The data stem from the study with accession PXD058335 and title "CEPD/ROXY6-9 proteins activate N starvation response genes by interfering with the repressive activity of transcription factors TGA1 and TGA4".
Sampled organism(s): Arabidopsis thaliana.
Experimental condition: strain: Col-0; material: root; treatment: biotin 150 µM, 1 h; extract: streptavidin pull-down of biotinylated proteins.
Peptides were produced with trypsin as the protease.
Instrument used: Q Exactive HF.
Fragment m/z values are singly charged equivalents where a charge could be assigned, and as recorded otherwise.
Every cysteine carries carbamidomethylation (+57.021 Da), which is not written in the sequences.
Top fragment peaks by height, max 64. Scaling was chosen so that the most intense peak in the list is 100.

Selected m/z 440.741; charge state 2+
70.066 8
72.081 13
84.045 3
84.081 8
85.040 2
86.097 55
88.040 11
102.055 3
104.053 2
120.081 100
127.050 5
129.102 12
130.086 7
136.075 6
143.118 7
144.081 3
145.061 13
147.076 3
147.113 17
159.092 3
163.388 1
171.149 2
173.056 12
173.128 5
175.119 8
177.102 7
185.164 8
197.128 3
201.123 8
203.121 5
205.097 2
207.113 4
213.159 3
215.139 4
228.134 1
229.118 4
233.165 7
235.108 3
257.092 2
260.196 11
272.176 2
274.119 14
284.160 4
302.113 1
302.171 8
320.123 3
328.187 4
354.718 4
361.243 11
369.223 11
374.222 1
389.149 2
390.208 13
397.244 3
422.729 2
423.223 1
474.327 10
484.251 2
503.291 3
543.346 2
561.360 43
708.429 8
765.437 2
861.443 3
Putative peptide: DGFSLTLK - high, 99%
Modifications: none; Calculated monoisotopic mass: 879.4702 Da; Share of listed intensity explained: 71%; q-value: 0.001; Measured neutral mass: 879.467 Da
Interpreted peaks:
Imm-F: 120.08
Imm-L/I: 86.10
y5: 561.36
y1: 147.11
a2: 145.06
y1-18: 129.10
b2: 173.06
y2: 260.20
y3: 361.24
a1: 88.04
y4: 474.33
y6: 708.43
Imm-K-17: 84.08
int. SL: 201.12
int. SLT: 302.17
int. GF-28: 177.10
y1-17: 130.09
int. SL-28: 173.13
int. SLT-18: 284.16
int. LT: 215.14
int. FS-28: 207.11
y6^2+: 354.72
int. LT-18: 197.13
int. FS: 235.11
b3: 320.12
y5-18: 543.35
int. GF: 205.10
y5-18^2+: 272.18
b4-18: 389.15
y7-18^2+: 374.22
b3-18: 302.11